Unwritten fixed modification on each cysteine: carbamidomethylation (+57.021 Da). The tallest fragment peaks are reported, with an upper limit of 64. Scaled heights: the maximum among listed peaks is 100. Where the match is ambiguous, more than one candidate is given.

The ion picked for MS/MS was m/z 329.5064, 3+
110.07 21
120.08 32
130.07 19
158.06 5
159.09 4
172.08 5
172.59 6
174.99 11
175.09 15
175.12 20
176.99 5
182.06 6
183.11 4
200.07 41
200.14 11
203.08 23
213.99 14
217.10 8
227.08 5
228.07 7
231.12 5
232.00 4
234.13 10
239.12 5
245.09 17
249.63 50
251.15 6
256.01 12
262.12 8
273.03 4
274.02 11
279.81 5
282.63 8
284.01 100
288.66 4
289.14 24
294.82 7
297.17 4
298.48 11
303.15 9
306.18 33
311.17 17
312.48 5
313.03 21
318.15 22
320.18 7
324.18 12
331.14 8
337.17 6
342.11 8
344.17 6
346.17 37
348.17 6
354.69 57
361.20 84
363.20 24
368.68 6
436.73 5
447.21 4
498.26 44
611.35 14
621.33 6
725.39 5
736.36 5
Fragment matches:
175.12,y1
361.20,y2
498.26,y3
249.63,y3++
611.35,y4
306.18,y4++
725.39,y5
363.20,y5++
436.73,y6++
262.12,b2
344.17,y2-NH3
172.59,y2-NH3++
354.69,y5-NH3++
245.09,b2-NH3
234.13,a2
348.17,a3
251.15,int LH
110.07,H immonium
120.08,F immonium
159.09,W immonium
Peptide candidates:
  NFNLHWR (confidence 0.99)
Calculated mass: 985.4882 Da
Precursor error: +9.2 ppm
Bonds covered: 6 of 6
Precursor neutral mass: 985.497 Da
Stretches of unproven order: none

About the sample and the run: The biological material was derived from Homo sapiens. The spectra were recorded with HCD fragmentation.